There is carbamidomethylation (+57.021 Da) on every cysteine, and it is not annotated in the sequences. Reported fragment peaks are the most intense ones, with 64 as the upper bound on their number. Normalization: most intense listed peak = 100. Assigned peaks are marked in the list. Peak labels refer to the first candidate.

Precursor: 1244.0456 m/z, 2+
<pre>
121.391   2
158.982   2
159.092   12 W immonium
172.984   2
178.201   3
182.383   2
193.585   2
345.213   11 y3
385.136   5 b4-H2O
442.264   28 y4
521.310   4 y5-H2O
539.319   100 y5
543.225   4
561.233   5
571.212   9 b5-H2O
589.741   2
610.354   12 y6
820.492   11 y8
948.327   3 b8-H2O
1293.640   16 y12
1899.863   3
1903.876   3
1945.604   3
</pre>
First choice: ETDGWDDFDIDDNEPIAPPPTK, 90%
Modifications: none; Mass error: +0.2 ppm; Explained intensity: 87%; Cleavages seen: 6 of 21; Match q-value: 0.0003; From protein: Protein FAM114A2 (LOC113506397, A0A7E5WXM5); Residues: 60-81

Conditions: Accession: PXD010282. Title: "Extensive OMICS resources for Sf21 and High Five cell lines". The study's record names Spodoptera frugiperda and Trichoplusia ni. The sample: strain: High Five; material: cells; extract: tryptic peptides, high pH reversed-phase prefractionated; method: MaxQuant Andromeda peak list, HCD FTMS. Peptides were generated by digestion with trypsin. Note that fragments of known charge are reported as if singly charged.